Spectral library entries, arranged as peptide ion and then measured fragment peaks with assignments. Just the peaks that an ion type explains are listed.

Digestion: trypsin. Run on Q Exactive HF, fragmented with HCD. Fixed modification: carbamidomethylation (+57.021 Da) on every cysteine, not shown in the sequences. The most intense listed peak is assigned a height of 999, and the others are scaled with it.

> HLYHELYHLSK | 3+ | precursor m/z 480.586
216.134   313 y(2)-H2O | 223.155   648 a(2) | 234.145   902 y(2) | 251.150   999 b(2) | 267.107   72 internal HE
273.135   201 internal YH-CO | 276.140   602 b(4)++ | 301.129   456 internal YH | 324.178   65 y(5)++ | 338.181   75 internal HLS
340.661   888 b(5)++ | 347.229   338 y(3) | 396.203   425 b(3)-H2O | 414.214   856 b(3) | 430.172   142 internal YHE
436.237   85 y(7)-H2O++ | 445.243   72 y(7)++ | 466.276   109 y(4)-H2O | 474.583   102 precursor-H2O+++ | 478.734   85 b(7)++
484.288   436 y(4) | 513.772   319 y(8)++ | 523.275   104 a(4) | 527.296   81 internal LYHL | 533.266   433 b(4)-H2O
543.256   194 internal LYHE | 547.265   584 b(8)++ | 551.274   380 b(4) | 595.304   170 y(9)++ | 603.807   86 b(9)++
604.311   87 b(9)++ M+1 | 629.341   72 y(5)-H2O | 647.353   613 y(5) | 651.843   98 y(10)++ | 680.313   402 b(5)
760.435   444 y(6) | 793.399   297 b(6) | 871.471   65 y(7)-H2O | 889.478   345 y(7) | 928.466   93 a(7)
938.443   84 b(7)-H2O | 956.463   771 b(7) | 1093.521   71 b(8)
Match confidence: 99%

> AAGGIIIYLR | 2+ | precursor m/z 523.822
175.119   117 y(1) | 186.087   71 internal AGG | 199.180   38 internal II-CO | 200.103   47 b(3) | 227.175   34 internal II
228.135   95 internal GGI | 229.129   54 a(4) | 249.160   42 internal IY-CO | 257.124   299 b(4) | 271.176   147 y(2)-NH3
277.154   47 internal IY | 288.202   48 y(2) | 299.171   116 internal AGGI | 341.218   45 internal GGII | 342.214   277 a(5)
370.208   137 b(5) | 434.239   49 y(3)-NH3 | 451.266   230 y(3) | 455.298   35 a(6) | 483.291   44 b(6)
564.350   488 y(4) | 677.434   999 y(5) | 790.519   129 y(6) | 847.539   147 y(7) | 904.561   699 y(8)
975.596   60 y(9)
Match confidence: 99%